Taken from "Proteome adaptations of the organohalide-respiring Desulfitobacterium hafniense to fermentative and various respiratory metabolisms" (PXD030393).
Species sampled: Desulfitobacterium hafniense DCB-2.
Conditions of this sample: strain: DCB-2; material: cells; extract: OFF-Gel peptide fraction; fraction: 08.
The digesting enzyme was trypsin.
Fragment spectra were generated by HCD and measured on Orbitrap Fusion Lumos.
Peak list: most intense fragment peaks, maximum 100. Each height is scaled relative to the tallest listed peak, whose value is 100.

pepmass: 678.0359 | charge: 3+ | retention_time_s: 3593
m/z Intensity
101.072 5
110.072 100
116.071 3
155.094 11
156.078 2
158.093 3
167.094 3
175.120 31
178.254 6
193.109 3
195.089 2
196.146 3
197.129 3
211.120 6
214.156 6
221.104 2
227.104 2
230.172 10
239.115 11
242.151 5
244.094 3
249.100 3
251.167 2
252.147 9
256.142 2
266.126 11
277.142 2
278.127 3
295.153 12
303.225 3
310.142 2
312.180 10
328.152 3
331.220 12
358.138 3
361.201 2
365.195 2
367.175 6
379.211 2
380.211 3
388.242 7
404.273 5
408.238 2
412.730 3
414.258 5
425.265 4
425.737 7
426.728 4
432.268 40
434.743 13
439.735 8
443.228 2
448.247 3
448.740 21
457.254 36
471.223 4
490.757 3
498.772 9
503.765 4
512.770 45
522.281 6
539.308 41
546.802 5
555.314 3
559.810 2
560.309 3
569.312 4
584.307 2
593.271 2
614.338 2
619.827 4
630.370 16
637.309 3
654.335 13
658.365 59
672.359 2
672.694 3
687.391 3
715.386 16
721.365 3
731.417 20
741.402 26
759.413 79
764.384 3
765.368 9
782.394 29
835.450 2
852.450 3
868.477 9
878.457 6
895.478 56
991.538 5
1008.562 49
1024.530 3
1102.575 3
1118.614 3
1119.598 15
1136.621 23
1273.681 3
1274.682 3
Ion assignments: 175.120 (y1); 312.180 (y2); 425.265 (y3); 539.308 (y4); 654.335 (y5); 782.394 (y6); 895.478 (y7); 448.247 (y7^2+); 1008.562 (y8); 1136.621 (y9); 1273.681 (y10); 331.220 (b1); 432.268 (b2); 658.365 (b4); 759.413 (b5); 448.740 (b6^2+); 1024.530 (b7); 512.770 (b7^2+); 569.312 (b8^2+); 158.093 (y1-17); 295.153 (y2-17); 408.238 (y3-17); 522.281 (y4-17); 637.309 (y5-17); 764.384 (y6-18); 765.368 (y6-17); 991.538 (y8-17); 1118.614 (y9-18); 559.810 (y9-18^2+); 414.258 (b2-18); 741.402 (b5-18); 878.457 (b6-18); 439.735 (b6-18^2+); 503.765 (b7-18^2+); 1119.598 (b8-18); 560.309 (b8-18^2+); 852.450 (b13-17^2+); 303.225 (a1); 404.273 (a2); 630.370 (a4); 731.417 (a5); 672.359 (precursor-17^3+); 211.120 (int TH-28); 214.156 (int QI-28); 221.104 (int TH-18); 227.104 (int PE); 239.115 (int TH); 242.151 (int QI); 244.094 (int QD); 266.126 (int HQ); 310.142 (int TPE-18); 328.152 (int TPE); 358.138 (int QDN); 365.195 (int NIH); 367.175 (int THQ); 379.211 (int HQI); 471.223 (int IQDN); 593.271 (int PETHQ); 101.072 (imm. Q); 110.072 (imm. H); 230.172 (intact tag); 672.694 (precursor-17^3+ M+1); 1274.682 (y10 M+1)
Top hit: [TMT6plex]-TTPETHQIIQDNIHR
Conf.: 99%
Alternative assignments: none
Mods: a TMT 6/10/11-plex tag on the N-terminus | Elemental formula: C84[13C]4H143N26[15N]O28 | Monoisotopic mass: 2031.0700 Da | Precursor error: +7.8 ppm | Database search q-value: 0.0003 | Precursor neutral mass: 2031.086 Da | Residues the ladder does not order: P3-E4